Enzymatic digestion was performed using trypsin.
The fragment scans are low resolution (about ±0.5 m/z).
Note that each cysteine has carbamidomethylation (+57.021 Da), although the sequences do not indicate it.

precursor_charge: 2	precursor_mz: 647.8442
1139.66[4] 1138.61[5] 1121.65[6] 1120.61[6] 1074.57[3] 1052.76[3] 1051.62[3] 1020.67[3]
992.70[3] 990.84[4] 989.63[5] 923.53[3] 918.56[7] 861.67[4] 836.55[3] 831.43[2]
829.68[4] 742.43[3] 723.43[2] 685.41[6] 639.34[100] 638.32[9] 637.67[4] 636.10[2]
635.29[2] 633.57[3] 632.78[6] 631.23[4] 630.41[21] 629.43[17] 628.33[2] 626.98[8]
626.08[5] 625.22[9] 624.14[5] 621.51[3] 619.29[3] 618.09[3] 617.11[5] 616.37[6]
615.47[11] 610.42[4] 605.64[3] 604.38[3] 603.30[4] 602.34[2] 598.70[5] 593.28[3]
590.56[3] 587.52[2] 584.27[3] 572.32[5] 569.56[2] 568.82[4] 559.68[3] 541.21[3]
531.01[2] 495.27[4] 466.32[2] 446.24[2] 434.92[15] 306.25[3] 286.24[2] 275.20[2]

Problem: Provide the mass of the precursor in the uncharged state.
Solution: Multiplying (m/z − 1.00728) by 2 gives a neutral mass of 1293.674 Da.

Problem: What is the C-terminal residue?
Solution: Residue: arginine (R).

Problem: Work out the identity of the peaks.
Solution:
466.32: y4
723.43: y7 +LGS
836.55: y8 +I
923.53: y9 +S
1051.62: y10 +Q
1138.61: y11 +S
572.32: b5
685.41: b6 +L
742.43: b7 +G
286.24: y3-NH3
593.28: y6-NH3
1052.76: y10 isotope
1139.66: y11 isotope

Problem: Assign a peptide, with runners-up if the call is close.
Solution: RSQSILGSYGAR 0.99

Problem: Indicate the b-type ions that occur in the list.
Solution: b5, b6 and b7.

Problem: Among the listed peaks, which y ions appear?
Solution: y4, y7, y8, y9, y10 and y11.